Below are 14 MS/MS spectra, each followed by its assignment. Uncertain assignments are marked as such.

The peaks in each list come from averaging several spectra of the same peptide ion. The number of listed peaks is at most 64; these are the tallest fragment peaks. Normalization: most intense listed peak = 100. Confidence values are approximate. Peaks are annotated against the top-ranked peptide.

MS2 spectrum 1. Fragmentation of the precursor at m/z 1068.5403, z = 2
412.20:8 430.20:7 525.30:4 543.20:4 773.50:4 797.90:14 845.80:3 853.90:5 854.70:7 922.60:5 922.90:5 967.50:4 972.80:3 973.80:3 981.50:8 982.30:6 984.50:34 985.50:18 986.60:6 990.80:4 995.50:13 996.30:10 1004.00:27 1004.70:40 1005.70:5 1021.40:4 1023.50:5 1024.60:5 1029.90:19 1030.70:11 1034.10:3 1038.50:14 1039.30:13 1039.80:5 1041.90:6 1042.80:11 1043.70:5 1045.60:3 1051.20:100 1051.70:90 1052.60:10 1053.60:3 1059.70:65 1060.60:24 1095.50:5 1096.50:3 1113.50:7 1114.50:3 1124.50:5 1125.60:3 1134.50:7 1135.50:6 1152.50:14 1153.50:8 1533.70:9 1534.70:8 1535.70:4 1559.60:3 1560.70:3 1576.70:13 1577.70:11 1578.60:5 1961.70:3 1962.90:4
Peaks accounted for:
412.20  b3-H2O
430.20  b3
525.30  b4-H2O
543.20  b4
773.50  y7
797.90  y14²⁺
853.90  y15²⁺
922.60  y16²⁺
967.50  y9-NH3
984.50  y9
985.50  y9 iso1
995.50  a8
1004.00  y17²⁺
1023.50  b8
1059.70  p-H2O²⁺
1095.50  y10-H2O
1113.50  y10
1114.50  y10 iso1
1124.50  a9
1134.50  b9-H2O
1152.50  b9
1153.50  b9 iso1
1576.70  y14-NH3
1577.70  y14-NH3 iso1
Assignment: EYHLPINREPNSLHGGFR
Confidence: 0.90

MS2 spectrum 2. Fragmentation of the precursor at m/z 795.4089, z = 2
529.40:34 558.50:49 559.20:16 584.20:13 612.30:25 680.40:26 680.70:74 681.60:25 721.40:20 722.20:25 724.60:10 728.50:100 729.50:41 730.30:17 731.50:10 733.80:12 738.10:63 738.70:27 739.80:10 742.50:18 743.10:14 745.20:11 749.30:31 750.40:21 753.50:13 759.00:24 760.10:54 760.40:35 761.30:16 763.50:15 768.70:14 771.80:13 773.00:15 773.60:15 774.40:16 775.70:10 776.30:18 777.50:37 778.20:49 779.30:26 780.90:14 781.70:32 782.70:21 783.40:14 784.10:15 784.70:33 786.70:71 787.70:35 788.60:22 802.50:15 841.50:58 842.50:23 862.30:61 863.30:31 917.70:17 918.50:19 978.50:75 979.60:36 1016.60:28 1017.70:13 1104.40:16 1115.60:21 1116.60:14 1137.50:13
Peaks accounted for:
558.50  y9²⁺
584.20  a5
612.30  b5
680.70  y11²⁺
728.50  y6
729.50  y6 iso1
738.10  y12²⁺
749.30  b6
786.70  p-H2O²⁺
841.50  y7
842.50  y7 iso1
862.30  b7
863.30  b7 iso1
978.50  y8
979.60  y8 iso1
1115.60  y9
1116.60  y9 iso1
Assignment: DDMIHHLPLLTER
Confidence: 0.99

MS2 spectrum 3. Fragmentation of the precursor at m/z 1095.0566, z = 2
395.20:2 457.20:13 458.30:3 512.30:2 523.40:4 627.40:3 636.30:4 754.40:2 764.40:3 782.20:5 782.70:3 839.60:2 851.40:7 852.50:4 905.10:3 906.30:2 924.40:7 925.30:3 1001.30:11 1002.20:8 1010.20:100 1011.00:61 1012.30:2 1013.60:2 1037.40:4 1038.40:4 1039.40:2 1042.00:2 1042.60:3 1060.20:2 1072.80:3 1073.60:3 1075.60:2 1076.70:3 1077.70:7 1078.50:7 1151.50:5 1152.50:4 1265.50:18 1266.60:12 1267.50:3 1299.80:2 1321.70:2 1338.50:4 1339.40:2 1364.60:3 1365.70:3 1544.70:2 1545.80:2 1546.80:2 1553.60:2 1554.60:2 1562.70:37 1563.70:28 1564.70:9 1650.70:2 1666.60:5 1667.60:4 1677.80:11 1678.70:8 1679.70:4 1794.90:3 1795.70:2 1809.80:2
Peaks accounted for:
395.20  y3
512.30  b5
636.30  y5
764.40  y6
851.40  y7
852.50  y7 iso1
905.10  y15²⁺
924.40  b9
925.30  b9 iso1
1001.30  y17-H2O²⁺ or y17-NH3²⁺
1010.20  y17²⁺
1037.40  y8
1038.40  b10
1039.40  b10 iso1
1151.50  y9
1152.50  b11
1265.50  y10
1266.60  y10 iso1
1338.50  b12
1339.40  b12 iso1
1364.60  y11
1365.70  y11 iso1
1544.70  y13-H2O
1553.60  b14
1554.60  b14 iso1
1562.70  y13
1563.70  y13 iso1
1666.60  b15
1667.60  b15 iso1
1677.80  y14
1678.70  y14 iso1
1794.90  b16
Assignment: GIPLMDPTVNNWSQIQTFK
Confidence: 0.99

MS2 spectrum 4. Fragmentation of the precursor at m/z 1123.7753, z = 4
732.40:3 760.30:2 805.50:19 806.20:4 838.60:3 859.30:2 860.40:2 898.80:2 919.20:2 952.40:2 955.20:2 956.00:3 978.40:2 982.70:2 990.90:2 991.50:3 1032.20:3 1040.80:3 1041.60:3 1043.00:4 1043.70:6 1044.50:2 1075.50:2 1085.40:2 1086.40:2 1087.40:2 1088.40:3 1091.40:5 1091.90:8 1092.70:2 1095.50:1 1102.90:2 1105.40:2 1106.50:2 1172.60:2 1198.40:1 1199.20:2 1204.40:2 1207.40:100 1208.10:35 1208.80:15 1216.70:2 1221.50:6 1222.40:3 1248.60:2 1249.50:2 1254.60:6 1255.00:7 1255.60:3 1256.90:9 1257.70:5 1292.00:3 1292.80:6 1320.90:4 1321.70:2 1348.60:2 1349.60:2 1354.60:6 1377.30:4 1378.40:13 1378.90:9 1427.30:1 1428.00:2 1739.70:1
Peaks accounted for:
732.40  b6
805.50  y21³⁺
1204.40  b10-NH3
1207.40  y21²⁺
1221.50  b10
1222.40  b10 iso1
1256.90  y22²⁺
1320.90  y24²⁺
Assignment: FDGLWIDMNEPSSFVNGAVPSGC[+57.0215]TDTTLNRPPYMPHLEAR
Confidence: 0.90

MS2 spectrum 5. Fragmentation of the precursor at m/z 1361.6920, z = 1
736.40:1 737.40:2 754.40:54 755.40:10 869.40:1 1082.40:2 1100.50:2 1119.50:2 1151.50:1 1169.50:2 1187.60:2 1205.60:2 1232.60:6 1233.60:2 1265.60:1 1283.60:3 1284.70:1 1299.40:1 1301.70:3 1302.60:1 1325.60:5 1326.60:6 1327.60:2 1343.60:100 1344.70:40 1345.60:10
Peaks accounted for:
754.40  y6
755.40  y6 iso1
1232.60  y10
1233.60  y10 iso1
1343.60  p-H2O
Assignment: ELHLDHNQISR
Confidence: 0.99

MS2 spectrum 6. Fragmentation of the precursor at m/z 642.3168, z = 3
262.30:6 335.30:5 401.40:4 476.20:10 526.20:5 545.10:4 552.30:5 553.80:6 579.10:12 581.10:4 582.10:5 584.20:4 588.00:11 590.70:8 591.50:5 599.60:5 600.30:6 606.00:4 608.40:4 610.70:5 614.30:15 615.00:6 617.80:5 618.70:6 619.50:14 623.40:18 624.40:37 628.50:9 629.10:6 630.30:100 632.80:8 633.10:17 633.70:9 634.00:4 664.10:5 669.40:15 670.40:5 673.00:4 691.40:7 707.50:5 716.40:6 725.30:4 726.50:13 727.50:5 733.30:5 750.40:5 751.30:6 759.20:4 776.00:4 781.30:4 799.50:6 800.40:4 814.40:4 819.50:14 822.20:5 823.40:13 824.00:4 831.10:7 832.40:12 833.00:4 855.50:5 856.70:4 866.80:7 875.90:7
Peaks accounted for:
262.30  y2
476.20  y4 or b4-H2O
581.10  b5
588.00  y11²⁺
614.30  y12-H2O²⁺
623.40  y12²⁺
691.40  y6
751.30  b7
819.50  y7
823.40  b16-H2O²⁺
832.40  b16²⁺ or y16-H2O²⁺
Assignment: ENYSSVAANGIQSQTLSR
Confidence: 0.99

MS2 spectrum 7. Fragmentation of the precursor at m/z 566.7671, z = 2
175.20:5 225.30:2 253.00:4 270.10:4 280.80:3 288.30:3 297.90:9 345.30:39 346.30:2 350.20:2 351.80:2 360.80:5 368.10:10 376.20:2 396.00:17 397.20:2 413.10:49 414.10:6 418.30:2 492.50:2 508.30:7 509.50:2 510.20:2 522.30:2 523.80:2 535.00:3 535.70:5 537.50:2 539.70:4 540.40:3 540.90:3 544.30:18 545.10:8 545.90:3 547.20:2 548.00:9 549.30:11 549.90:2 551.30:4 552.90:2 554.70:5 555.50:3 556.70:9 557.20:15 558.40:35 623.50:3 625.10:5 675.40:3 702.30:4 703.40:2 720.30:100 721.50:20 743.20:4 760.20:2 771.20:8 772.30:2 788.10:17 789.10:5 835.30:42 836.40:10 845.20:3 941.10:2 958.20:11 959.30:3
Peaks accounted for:
175.20  y1
270.10  a3
297.90  b3
345.30  y3
360.80  y6²⁺
396.00  b4-NH3
413.10  b4
414.10  b4 iso1
702.30  y6-H2O
720.30  y6
788.10  b7
789.10  b7 iso1
835.30  y7
836.40  y7 iso1
958.20  b9
959.30  b9 iso1
Assignment: E[-18.0106]EGDLDFLGR
Confidence: 0.90

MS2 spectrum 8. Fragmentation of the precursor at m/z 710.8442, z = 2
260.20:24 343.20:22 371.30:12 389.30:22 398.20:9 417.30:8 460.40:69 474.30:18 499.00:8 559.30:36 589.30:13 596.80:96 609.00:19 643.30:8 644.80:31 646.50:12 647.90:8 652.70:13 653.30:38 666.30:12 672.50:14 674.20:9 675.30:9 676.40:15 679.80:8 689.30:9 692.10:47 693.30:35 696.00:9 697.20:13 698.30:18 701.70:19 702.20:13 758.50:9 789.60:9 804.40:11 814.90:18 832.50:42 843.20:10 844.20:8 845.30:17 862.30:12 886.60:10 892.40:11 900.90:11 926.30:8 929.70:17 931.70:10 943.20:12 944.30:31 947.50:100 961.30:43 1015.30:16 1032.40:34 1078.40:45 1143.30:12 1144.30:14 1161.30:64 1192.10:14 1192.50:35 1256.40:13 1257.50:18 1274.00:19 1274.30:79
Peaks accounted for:
260.20  y2
343.20  b3
371.30  y3-H2O
389.30  y3
460.40  y4
474.30  b4 or y8²⁺
559.30  y5
589.30  b5
596.80  y10²⁺
653.30  y11²⁺
672.50  y6
701.70  p-H2O²⁺
832.50  y7
845.30  b7-NH3
862.30  b7
947.50  y8
961.30  b8
1032.40  b9
1078.40  y9
1161.30  b10
1192.50  y10
1256.40  b11-H2O
1257.50  b11-NH3
Assignment: DLNMDC[+57.0215]IVAEIK
Confidence: 0.40
Competing matches: DLNMDC[+57.0215]VIAEIK, probability 0.35

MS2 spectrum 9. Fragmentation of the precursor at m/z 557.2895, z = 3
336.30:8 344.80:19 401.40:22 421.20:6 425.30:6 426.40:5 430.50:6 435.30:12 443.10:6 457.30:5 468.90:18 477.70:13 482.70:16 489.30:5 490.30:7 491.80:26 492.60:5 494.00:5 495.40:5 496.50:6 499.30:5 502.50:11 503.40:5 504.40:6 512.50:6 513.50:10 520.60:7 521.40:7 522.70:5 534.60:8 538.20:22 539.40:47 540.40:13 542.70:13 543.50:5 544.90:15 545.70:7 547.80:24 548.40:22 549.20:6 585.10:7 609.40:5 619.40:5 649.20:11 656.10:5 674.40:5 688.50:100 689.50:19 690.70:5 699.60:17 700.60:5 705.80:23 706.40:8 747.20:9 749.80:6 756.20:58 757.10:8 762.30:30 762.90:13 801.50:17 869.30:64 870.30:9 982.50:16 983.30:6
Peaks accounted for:
344.80  b7²⁺
401.40  b8²⁺
435.30  y7²⁺
490.30  y4-H2O
491.80  y8²⁺
609.40  y5
688.50  b7
689.50  b7 iso1
762.30  b14²⁺
801.50  b8
869.30  y7
870.30  y7 iso1
982.50  y8
Assignment: CIADVVSLFITVM[+15.9949]DK
Confidence: 0.85

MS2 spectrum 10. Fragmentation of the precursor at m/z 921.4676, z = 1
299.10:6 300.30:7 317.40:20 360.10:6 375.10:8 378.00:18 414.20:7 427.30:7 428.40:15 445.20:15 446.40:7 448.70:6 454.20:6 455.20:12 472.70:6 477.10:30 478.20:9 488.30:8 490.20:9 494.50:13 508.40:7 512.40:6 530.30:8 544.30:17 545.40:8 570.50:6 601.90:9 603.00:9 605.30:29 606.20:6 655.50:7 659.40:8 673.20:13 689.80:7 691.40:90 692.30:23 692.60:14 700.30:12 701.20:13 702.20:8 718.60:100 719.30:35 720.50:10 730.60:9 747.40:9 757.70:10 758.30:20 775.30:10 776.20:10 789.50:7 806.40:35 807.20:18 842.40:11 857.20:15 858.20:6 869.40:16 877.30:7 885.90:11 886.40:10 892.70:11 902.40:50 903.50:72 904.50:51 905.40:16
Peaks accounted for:
378.00  b3
445.20  y4
477.10  b4
478.20  b4 iso1
544.30  y5
545.40  y5 iso1
605.30  b5
606.20  b5 iso1
691.40  y6
692.30  y6 iso1
700.30  b6-H2O
747.40  a7
775.30  b7
806.40  y7
903.50  p-H2O
Assignment: DDFVQIGK
Confidence: 0.99

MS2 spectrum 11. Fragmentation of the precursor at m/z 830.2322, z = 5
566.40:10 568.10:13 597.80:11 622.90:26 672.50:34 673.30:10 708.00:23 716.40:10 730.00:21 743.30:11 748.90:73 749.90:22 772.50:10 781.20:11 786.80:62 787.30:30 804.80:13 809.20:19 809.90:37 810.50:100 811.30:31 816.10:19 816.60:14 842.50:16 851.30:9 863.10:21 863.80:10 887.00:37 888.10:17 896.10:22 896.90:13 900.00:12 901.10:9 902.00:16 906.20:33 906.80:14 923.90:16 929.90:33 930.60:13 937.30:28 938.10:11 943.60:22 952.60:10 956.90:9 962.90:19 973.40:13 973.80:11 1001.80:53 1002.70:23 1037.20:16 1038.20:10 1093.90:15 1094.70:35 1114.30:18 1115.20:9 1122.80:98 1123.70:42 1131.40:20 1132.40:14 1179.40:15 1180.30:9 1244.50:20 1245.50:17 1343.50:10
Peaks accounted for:
748.90  y22³⁺
786.80  y23³⁺
809.20  y15²⁺
810.50  y24³⁺
896.10  b18²⁺
906.20  y27³⁺
929.90  y28³⁺
952.60  b19²⁺
1001.80  y19²⁺
1037.20  y20²⁺
1122.80  y22²⁺
1179.40  y23²⁺
Assignment: EQNGDNLVHAAIVAESAAIGNAEANAFSVLQHLLGAGPHIK
Confidence: 0.90

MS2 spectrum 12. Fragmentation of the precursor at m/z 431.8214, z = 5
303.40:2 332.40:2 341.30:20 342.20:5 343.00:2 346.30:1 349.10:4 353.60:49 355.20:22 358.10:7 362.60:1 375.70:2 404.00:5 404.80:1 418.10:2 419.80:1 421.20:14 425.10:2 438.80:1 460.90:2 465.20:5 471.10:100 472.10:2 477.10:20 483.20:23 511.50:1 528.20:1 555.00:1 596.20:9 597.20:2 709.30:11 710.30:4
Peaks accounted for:
355.20  y3
460.90  y8²⁺
477.10  y14-H2O³⁺
483.20  y14³⁺
596.20  b5
597.20  b5 iso1
709.30  b6
710.30  b6 iso1
Assignment: DHVEDLPGALSTLSDLHAHK
Confidence: 0.90

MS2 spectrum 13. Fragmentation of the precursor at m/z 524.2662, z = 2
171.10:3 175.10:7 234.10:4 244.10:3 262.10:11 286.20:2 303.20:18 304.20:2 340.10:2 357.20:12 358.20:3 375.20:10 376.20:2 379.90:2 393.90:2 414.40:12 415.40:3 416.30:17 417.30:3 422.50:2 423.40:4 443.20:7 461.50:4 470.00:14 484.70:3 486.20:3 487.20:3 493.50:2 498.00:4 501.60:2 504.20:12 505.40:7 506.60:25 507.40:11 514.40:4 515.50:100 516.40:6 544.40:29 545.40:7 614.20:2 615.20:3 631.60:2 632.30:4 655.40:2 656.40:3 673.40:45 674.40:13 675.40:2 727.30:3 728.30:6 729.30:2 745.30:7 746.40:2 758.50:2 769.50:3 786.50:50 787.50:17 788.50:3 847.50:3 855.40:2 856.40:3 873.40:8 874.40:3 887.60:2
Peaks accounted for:
175.10  y1
234.10  a2
244.10  b2-H2O
262.10  b2
286.20  y2-NH3
303.20  y2
357.20  b3-H2O
375.20  b3
376.20  b3 iso1
416.30  y3
417.30  y3 iso1
486.20  b4-H2O
504.20  b4
515.50  p-H2O²⁺
544.40  y4
545.40  y4 iso1
614.20  b5-H2O
615.20  b5-NH3
632.30  b5
655.40  y5-H2O
656.40  y5-NH3
673.40  y5
674.40  y5 iso1
727.30  b6-H2O
728.30  b6-NH3
729.30  b6-NH3 iso1
745.30  b6
746.40  b6 iso1
769.50  y6-NH3
786.50  y6
787.50  y6 iso1
855.40  b7-H2O
856.40  b7-NH3
873.40  b7
874.40  b7 iso1
887.60  y7
Assignment: C[+57.0215]TLEQLQR
Confidence: 0.99

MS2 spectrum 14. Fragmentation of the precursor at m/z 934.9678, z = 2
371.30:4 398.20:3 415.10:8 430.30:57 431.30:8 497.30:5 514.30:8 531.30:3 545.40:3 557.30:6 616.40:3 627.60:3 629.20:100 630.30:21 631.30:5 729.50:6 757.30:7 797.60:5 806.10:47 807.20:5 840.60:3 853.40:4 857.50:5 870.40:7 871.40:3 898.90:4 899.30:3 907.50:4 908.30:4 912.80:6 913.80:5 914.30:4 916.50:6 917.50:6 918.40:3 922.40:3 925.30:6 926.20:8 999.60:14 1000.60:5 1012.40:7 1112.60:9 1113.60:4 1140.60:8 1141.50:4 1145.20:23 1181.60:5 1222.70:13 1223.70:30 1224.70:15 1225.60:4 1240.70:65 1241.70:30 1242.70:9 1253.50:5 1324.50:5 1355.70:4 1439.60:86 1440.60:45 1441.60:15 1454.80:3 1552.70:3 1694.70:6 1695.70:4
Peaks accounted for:
398.20  b3-NH3
415.10  b3
430.30  y4
431.30  y4 iso1
497.30  b4-NH3
514.30  b4
545.40  y5
616.40  y6
629.20  b5
630.30  b5 iso1
729.50  y7
757.30  b6
806.10  y15²⁺
853.40  b7-NH3
857.50  y8
870.40  b7
871.40  b7 iso1
926.20  p-H2O²⁺
999.60  y10
1000.60  y10 iso1
1012.40  b9
1112.60  y11
1113.60  y11 iso1
1140.60  b10
1141.50  b10 iso1
1222.70  y12-H2O
1223.70  y12-NH3
1224.70  y12-NH3 iso1
1240.70  y12
1241.70  y12 iso1
1253.50  b11
1324.50  b12
1355.70  y13
1439.60  b13
1440.60  b13 iso1
1454.80  y14
1552.70  b14
1694.70  b16
1695.70  b16 iso1
Assignment: C[+39.9949]DRVDQLAAQLADLAAR
Confidence: 0.99

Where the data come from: The origin of the sample is Rattus norvegicus. Fragment ions were generated by CID. Low-resolution MS/MS; allow 0.5 m/z on fragment masses.